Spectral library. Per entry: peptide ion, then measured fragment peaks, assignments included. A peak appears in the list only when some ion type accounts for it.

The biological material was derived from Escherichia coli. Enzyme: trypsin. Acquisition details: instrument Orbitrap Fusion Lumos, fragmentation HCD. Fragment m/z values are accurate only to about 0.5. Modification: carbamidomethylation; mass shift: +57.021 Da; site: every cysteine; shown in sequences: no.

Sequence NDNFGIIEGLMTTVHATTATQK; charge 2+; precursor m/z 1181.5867
230.3 999 b2
857.6 689 y8
531.4 634 b5-17 or y5-17
344.3 624 b3
548.4 604 b5 or y5
720.5 451 y7
644.4 437 b6-17
649.5 348 y6
491.4 342 b4
858.5 329 y8 13C
327.4 281 b3-17
661.4 248 b6
376.4 234 y3
530.4 228 b5-18 or y5-18
1459.8 223 y14
447.4 214 y4
1289.7 211 y12
1158.7 199 y11
1460.8 197 y14 13C
257.4 186 y2-18
120.3 182 Imm-F
463.4 182 a4
956.6 180 y9
633.4 170 a6
721.5 168 y7 13C
429.4 167 y4-18
645.4 161 b6-17 13C
326.4 161 b3-18
1057.7 156 y10
839.5 152 y8-18
474.4 149 b4-17
1290.7 149 y12 13C
Assignment confidence: 0.99